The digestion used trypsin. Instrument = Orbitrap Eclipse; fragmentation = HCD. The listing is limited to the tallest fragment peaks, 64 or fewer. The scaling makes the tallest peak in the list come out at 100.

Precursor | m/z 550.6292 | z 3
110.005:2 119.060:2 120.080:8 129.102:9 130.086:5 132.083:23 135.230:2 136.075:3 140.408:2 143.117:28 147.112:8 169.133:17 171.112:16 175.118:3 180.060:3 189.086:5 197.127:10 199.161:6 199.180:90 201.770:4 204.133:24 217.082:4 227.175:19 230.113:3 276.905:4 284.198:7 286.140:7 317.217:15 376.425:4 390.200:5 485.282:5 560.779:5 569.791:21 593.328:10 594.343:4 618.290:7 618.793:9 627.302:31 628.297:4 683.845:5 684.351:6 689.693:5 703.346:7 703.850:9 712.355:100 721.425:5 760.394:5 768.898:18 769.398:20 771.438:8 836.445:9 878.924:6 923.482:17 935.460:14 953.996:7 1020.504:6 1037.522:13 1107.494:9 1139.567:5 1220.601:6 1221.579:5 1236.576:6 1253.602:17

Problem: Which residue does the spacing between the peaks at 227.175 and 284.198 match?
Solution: The peaks are 57.023 apart, matching glycine (G) with residue mass 57.021.

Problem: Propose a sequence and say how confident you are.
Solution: IIGIDTNSDKFELGK 0.99

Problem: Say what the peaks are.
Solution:
- immonium F, 120.080
- y1-18, 129.102
- y1-17, 130.086
- int(IG-28), 143.117
- y1, 147.112
- int(IG), 171.112
- int(DT-28), 189.086
- a2, 199.180
- y2, 204.133
- int(DT), 217.082
- b2, 227.175
- b3, 284.198
- int(GID), 286.140
- y3, 317.217
- int(FEL), 390.200
- y10-18^2, 560.779
- y10^2, 569.791
- y5, 593.328
- y11-17^2, 618.793
- y11^2, 627.302
- y12^2, 683.845
- y12^2 iso1, 684.351
- y13-18^2, 703.346
- y13-18^2 iso1, 703.850
- y13^2, 712.355
- y6, 721.425
- y14^2, 768.898
- y14^2 iso1, 769.398
- y7, 836.445
- y8, 923.482
- y9-17, 1020.504
- y9, 1037.522
- y11-17, 1236.576
- y11, 1253.602

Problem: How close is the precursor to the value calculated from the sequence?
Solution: The calculated m/z is 550.6297, so the error is -0.9 ppm.

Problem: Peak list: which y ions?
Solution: y1, y2, y3, y5, y6, y7, y8, y9, y10, y11, y12, y13 and y14.

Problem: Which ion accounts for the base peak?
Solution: m/z 712.355 is y13^2: the last 13 residues (GIDTNSDKFELGK), charge 2+.